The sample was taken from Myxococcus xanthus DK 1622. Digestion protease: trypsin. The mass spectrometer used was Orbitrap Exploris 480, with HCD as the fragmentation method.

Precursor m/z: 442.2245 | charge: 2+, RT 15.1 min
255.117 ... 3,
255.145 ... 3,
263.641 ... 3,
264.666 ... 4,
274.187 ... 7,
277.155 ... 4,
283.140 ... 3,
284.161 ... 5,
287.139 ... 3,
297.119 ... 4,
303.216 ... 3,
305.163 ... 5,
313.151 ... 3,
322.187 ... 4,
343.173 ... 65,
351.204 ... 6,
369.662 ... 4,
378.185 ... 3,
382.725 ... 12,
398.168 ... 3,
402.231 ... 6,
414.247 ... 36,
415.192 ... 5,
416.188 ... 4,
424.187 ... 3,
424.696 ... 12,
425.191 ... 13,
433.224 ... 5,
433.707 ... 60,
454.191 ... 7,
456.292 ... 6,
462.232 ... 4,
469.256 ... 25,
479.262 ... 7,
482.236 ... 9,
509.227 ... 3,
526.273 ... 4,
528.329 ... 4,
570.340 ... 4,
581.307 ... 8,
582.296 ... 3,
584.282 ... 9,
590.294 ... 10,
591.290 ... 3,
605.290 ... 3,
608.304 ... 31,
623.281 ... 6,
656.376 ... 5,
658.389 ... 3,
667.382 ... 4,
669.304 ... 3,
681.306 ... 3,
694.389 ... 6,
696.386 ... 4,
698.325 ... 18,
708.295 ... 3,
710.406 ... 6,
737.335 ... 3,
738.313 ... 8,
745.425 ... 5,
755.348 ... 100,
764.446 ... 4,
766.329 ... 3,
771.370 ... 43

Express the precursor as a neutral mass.
It is 882.434 Da, since (m/z − 1.00728) × 2 gives that value.

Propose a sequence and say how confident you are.
  KGNDFFR | 99%

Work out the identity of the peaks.
322.187 [y2 +FR]; 469.256 [y3 +F]; 584.282 [y4 +D]; 698.325 [y5 +N]; 755.348 [y6 +G]; 415.192 [b4]; 305.163 [y2-NH3]; 737.335 [y6-H2O]; 369.662 [y6-NH3++]; 283.140 [b3-NH3]; 398.168 [b4-NH3]; 433.224 [p-H2O++]; 433.707 [p-NH3++]

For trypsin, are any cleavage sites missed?
Missed sites: 1, after K1.